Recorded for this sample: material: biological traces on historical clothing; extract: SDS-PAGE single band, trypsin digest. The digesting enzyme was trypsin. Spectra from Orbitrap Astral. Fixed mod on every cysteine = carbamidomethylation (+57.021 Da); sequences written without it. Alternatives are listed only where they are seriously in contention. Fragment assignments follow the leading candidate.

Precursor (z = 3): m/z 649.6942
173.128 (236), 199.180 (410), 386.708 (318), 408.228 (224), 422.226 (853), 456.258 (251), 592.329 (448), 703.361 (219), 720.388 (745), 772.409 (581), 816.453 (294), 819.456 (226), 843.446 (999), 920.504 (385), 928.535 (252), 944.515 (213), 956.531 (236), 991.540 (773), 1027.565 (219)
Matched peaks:
y6+	592.329
y7+ +Q	720.388
y8+ +V	819.456
y9+ +T	920.504
y10+ +A	991.540
b7+	772.409
b7++	386.708
b8+ +A	843.446
b8++	422.226
b9+ +I	956.531
b10+ +A	1027.565
y7-NH3+	703.361
a9+	928.535
Candidate sequences: {"RPIYAGNAIATVQSSASIK": "high, 90%"}
Modifications: none; Calculated monoisotopic mass: 1946.0585 Da; Cleavages seen: 7 of 18; Observed mass: 1946.061 Da; Order taken from the database: R1-N7, S14-K19